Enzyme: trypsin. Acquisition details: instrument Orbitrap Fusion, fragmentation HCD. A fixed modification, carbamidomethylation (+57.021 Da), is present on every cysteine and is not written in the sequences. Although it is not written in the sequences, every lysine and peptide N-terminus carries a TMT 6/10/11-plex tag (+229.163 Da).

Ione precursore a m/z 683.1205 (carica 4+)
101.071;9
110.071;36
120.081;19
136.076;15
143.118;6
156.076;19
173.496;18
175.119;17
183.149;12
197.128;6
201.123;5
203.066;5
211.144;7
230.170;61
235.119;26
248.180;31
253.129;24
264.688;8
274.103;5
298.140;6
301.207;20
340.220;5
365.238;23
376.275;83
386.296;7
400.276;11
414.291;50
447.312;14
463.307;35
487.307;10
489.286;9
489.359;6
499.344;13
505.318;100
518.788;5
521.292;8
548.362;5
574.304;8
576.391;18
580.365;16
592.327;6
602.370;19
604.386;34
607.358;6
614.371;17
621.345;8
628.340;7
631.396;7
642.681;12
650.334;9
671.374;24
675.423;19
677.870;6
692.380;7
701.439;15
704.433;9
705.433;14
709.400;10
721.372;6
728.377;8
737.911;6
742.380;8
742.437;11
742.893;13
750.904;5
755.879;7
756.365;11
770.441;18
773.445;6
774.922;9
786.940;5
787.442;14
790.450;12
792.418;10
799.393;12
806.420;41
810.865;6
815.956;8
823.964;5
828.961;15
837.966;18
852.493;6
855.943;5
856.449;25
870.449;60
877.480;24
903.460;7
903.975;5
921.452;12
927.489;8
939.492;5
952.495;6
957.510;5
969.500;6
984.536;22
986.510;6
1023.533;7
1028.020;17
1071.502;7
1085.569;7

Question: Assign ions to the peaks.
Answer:
| m/z | ion |
|---|---|
| 376.275 | y1 |
| 505.318 | y2 |
| 604.386 | y3 |
| 675.423 | y4 |
| 790.450 | y5 |
| 877.480 | y6 |
| 301.207 | b1 |
| 414.291 | b2 |
| 671.374 | b4 |
| 770.441 | b5 |
| 984.536 | b7 |
| 677.870 | b10 2+ |
| 806.420 | b12 2+ |
| 870.449 | b13 2+ |
| 1028.020 | b16 2+ |
| 487.307 | y2-H2O |
| 386.296 | a2 |
| 274.103 | int(SDA) |
| 101.071 | immonium Q |
| 230.170 | whole tag |

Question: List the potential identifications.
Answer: ALPCVVDVRDEQQISDAVEK
Assignment confidence: very high

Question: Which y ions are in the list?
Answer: y1, y2, y3, y4, y5 and y6.

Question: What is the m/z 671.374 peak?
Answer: Identity of m/z 671.374: b4 - the first 4 residues (ALPC), charge 1+.

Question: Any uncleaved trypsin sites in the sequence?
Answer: Count: 1. Location: after R9.

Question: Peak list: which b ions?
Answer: b1, b2, b4, b5, b7, b10, b12, b13 and b16.